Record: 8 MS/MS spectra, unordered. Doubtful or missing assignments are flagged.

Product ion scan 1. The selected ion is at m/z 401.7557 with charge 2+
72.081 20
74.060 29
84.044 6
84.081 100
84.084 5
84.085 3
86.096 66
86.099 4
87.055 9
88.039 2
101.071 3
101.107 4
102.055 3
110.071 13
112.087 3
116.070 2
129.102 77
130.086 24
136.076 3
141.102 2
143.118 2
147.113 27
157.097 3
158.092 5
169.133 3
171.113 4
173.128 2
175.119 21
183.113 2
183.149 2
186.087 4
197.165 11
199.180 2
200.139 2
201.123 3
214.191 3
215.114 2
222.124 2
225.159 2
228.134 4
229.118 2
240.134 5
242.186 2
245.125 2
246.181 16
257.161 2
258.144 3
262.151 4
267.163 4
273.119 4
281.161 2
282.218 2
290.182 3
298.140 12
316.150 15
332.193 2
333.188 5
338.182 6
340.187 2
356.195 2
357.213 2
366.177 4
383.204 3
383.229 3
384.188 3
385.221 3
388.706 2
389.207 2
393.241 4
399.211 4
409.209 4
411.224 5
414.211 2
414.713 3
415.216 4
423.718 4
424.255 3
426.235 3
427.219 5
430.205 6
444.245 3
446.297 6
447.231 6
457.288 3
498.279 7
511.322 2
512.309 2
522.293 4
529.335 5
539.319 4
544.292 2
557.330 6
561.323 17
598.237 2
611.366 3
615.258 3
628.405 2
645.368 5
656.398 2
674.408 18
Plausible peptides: {"KLN[+0.9840]SIVK": 0.99}
Chemical formula: C36H67N9O11
Marked peaks: [(72.081, "imm V"), (84.081, "imm K-NH3"), (86.096, "imm L/I"), (101.107, "a1"), (129.102, "y1-H2O"), (130.086, "y1-NH3"), (147.113, "y1"), (214.191, "a2"), (225.159, "b2-NH3"), (242.186, "b2"), (246.181, "y2"), (298.140, "internal LN[+0.9840]S-H2O"), (316.150, "internal LN[+0.9840]S"), (340.187, "b3-NH3"), (357.213, "b3"), (393.241, "precursor-NH3²⁺"), (415.216, "internal N[+0.9840]SIV"), (426.235, "b4-H2O"), (427.219, "b4-NH3"), (444.245, "b4"), (446.297, "y4"), (529.335, "a5"), (539.319, "b5-H2O"), (544.292, "y5-NH3"), (557.330, "b5"), (561.323, "y5"), (628.405, "a6"), (656.398, "b6"), (674.408, "y6")]

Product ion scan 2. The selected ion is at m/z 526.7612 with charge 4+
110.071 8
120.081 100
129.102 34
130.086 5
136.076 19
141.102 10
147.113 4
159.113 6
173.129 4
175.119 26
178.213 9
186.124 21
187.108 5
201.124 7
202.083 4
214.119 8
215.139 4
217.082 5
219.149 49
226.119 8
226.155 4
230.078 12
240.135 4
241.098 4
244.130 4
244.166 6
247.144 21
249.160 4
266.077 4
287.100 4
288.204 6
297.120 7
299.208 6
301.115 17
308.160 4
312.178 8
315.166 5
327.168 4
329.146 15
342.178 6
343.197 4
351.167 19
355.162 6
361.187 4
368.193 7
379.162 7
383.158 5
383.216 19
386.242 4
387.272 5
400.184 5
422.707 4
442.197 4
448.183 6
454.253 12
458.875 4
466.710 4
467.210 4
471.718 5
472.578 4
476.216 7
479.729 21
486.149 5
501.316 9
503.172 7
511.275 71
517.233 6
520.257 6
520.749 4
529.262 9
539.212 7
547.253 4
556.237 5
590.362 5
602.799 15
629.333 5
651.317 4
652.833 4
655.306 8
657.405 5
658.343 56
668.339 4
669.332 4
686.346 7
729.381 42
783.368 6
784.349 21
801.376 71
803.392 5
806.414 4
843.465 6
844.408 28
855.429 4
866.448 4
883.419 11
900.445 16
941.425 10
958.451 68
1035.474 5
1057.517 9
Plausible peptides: unknown

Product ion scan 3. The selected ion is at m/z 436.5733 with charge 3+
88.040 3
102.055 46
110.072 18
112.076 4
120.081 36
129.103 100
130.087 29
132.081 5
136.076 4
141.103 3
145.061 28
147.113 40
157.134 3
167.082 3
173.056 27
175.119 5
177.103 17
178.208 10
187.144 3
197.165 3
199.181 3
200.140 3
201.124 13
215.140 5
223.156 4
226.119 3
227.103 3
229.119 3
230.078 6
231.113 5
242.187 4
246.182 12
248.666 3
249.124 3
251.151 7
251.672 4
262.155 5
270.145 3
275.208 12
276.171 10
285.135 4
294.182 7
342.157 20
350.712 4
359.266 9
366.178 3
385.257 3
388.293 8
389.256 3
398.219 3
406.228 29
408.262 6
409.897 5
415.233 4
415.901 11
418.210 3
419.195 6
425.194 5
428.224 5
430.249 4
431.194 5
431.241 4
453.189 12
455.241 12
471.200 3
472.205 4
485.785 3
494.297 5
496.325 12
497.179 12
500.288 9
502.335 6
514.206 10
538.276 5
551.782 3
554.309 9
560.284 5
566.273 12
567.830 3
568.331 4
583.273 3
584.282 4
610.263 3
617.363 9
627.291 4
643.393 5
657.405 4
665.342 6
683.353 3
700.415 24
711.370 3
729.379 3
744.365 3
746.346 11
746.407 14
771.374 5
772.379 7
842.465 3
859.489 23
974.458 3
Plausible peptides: {"[+42.0106]-EFKIEDNLKK with an M+2 precursor": 0.90}
Chemical formula: C59H96N14O19
Marked peaks: [(88.040, "imm D"), (102.055, "imm E"), (120.081, "imm F"), (129.103, "y1-H2O"), (130.087, "y1-NH3"), (147.113, "y1"), (251.672, "y4²⁺"), (275.208, "y2"), (388.293, "y3"), (389.256, "internal FKI"), (430.249, "y7²⁺"), (472.205, "internal IEDN"), (485.785, "y8-NH3²⁺"), (494.297, "y8²⁺"), (502.335, "y4"), (567.830, "y9²⁺"), (568.331, "y9²⁺ 13C"), (617.363, "y5"), (729.379, "y6-NH3"), (746.407, "y6"), (842.465, "y7-NH3"), (859.489, "y7")]

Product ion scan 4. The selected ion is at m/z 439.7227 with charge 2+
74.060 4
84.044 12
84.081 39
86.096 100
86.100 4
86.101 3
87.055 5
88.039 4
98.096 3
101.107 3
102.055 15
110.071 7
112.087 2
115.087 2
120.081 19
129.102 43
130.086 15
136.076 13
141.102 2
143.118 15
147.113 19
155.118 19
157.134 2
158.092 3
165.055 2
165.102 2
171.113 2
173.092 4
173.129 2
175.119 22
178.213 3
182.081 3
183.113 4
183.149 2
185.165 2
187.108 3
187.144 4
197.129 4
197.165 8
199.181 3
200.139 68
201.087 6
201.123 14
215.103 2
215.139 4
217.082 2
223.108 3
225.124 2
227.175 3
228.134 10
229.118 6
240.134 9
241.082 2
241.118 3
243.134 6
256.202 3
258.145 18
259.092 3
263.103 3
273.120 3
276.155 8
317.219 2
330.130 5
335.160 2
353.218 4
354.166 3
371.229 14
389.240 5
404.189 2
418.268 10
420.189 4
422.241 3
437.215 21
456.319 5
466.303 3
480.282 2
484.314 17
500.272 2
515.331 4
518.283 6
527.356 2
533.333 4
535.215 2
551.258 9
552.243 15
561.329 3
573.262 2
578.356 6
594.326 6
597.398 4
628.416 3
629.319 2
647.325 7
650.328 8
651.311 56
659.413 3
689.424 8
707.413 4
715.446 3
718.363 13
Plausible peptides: unknown

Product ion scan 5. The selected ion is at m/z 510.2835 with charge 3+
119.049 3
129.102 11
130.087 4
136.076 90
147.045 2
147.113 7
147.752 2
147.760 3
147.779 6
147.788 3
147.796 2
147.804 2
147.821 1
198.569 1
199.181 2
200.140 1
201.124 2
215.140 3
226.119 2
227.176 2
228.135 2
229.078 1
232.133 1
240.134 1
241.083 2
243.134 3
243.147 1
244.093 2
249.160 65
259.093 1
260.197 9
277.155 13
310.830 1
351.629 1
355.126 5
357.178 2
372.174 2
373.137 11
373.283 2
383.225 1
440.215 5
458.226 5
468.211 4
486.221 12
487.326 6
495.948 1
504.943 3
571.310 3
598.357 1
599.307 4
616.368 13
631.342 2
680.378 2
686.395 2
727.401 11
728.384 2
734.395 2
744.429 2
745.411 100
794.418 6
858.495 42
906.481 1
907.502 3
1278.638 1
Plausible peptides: {"[+42.0106]-GKELEAIENEIIK with an M+1 precursor": 0.90, "[+42.0106]-GKEELAIENEIIK with an M+1 precursor": 0.05}
Two adjacent residues could be the other way round.
Chemical formula: C67H114N16O24
Marked peaks for the leading candidate: [(129.102, "y1-H2O"), (130.087, "y1-NH3"), (147.113, "y1"), (199.181, "internal II-CO"), (200.140, "a2"), (215.140, "internal EL-CO"), (227.176, "internal II"), (228.135, "b2"), (243.134, "internal EL"), (244.093, "internal EN"), (260.197, "y2"), (355.126, "internal ENE-H2O"), (357.178, "b3"), (372.174, "internal ELE"), (373.137, "internal ENE"), (373.283, "y3"), (486.221, "internal IENE"), (571.310, "a5"), (598.357, "y5-H2O"), (599.307, "b5"), (616.368, "y5"), (727.401, "y6-H2O"), (728.384, "y6-NH3"), (745.411, "y6"), (858.495, "y7")]

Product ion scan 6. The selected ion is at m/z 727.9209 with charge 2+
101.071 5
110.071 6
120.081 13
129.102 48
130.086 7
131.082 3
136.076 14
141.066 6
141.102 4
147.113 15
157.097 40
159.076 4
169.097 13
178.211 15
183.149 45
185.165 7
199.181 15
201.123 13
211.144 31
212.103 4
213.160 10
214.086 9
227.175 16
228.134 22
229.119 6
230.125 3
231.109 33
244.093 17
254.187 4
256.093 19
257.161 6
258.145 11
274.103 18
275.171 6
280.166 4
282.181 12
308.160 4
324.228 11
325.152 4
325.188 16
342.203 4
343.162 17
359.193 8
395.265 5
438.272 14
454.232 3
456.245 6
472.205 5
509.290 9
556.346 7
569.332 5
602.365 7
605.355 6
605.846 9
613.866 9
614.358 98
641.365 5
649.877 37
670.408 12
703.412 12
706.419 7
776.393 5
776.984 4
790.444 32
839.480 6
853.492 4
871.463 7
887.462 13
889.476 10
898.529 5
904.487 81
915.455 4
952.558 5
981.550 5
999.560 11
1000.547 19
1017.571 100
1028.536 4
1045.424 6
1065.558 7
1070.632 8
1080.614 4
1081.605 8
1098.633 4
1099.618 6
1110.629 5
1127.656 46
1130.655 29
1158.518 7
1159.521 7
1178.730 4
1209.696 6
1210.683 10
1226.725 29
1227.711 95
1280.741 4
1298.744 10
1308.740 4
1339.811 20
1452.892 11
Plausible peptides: {"[+42.0106]-IAPILNSTGRLEK with an M+1 precursor": 0.99}
Chemical formula: C64H112N18O20
Marked peaks: [(129.102, "y1-H2O"), (130.086, "y1-NH3"), (131.082, "internal TG-CO"), (141.066, "internal TG-H2O"), (141.102, "internal AP-CO"), (147.113, "y1"), (159.076, "internal TG"), (169.097, "internal AP"), (183.149, "internal PI-CO"), (199.181, "internal IL-CO"), (211.144, "internal PI"), (227.175, "internal IL"), (228.134, "internal LN"), (258.145, "y2-H2O"), (282.181, "internal API"), (324.228, "internal PIL"), (395.265, "internal APIL"), (438.272, "internal PILN"), (509.290, "y9²⁺"), (602.365, "y5"), (605.355, "y11-H2O²⁺"), (605.846, "y11-NH3²⁺"), (614.358, "y11²⁺"), (641.365, "y12-NH3²⁺"), (649.877, "y12²⁺"), (703.412, "y6"), (790.444, "y7"), (887.462, "y8-NH3"), (904.487, "y8"), (999.560, "y9-H2O"), (1000.547, "y9-NH3"), (1017.571, "y9"), (1130.655, "y10"), (1209.696, "y11-H2O"), (1210.683, "y11-NH3"), (1227.711, "y11"), (1280.741, "y12-H2O"), (1298.744, "y12")]

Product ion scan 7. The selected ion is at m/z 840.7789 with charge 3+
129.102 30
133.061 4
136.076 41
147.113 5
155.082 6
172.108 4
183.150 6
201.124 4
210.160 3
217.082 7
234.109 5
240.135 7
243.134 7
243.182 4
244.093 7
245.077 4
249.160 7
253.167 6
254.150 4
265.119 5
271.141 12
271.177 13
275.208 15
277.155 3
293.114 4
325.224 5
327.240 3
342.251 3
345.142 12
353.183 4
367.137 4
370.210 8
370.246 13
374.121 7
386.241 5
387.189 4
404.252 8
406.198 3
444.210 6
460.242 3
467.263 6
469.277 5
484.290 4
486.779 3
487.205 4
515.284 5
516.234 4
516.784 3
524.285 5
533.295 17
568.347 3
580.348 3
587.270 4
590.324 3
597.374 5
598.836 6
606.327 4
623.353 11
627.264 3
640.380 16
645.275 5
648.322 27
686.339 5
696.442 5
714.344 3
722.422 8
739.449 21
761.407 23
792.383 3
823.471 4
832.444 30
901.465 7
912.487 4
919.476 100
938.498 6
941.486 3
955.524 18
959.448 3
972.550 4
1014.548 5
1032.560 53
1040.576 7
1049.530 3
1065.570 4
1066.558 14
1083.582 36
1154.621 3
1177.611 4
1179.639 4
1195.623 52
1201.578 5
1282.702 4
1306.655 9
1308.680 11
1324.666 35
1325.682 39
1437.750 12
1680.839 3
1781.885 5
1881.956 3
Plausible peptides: {"[+42.0106]-KVVN[+0.9840]GVVTDQLEYLSAIDEEKK": 0.99}
Chemical formula: C111H182N26O40
Marked peaks: [(129.102, "y1-H2O"), (136.076, "imm Y"), (147.113, "y1"), (201.124, "internal VT"), (217.082, "internal TD"), (243.134, "internal LE"), (244.093, "internal DQ"), (245.077, "internal DE"), (249.160, "internal YL-CO"), (265.119, "internal EY-CO"), (275.208, "y2"), (277.155, "internal YL"), (293.114, "internal EY"), (345.142, "internal TDQ"), (374.121, "internal DEE"), (386.241, "y3-H2O"), (387.189, "internal EEK"), (404.252, "y3"), (406.198, "internal LEY"), (444.210, "internal VTDQ"), (460.242, "y8²⁺"), (487.205, "internal IDEE"), (515.284, "y4-H2O"), (516.784, "y9²⁺"), (533.295, "y4"), (590.324, "b11-NH3²⁺"), (598.836, "b11²⁺"), (648.322, "y5"), (761.407, "y6"), (832.444, "y7"), (901.465, "y8-H2O"), (919.476, "y8"), (1014.548, "y9-H2O"), (1032.560, "y9"), (1065.570, "b10-H2O"), (1177.611, "y10-H2O"), (1179.639, "b11-NH3"), (1195.623, "y10"), (1306.655, "y11-H2O"), (1308.680, "b12-NH3"), (1324.666, "y11"), (1325.682, "y11 13C"), (1437.750, "y12"), (1680.839, "y14"), (1781.885, "y15")]

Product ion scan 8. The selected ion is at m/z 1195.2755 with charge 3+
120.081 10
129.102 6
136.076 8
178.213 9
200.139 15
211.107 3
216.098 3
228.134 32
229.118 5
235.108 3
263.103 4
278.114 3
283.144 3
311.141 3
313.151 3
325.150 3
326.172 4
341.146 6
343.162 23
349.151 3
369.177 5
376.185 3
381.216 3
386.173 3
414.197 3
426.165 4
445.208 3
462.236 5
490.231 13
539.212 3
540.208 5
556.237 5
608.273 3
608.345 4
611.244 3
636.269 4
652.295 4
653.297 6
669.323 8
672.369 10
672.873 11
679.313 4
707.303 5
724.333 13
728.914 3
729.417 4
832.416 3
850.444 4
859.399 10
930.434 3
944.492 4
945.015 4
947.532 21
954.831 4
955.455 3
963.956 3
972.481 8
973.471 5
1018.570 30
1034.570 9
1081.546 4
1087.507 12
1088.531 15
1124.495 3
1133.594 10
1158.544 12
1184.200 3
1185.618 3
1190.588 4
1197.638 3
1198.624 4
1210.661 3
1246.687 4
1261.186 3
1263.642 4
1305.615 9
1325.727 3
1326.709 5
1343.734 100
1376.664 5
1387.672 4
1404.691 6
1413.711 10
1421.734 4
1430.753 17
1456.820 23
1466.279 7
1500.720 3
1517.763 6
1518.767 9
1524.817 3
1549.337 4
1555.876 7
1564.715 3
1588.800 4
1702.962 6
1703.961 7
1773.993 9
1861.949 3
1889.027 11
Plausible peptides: none found

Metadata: Material from Borreliella burgdorferi was analysed.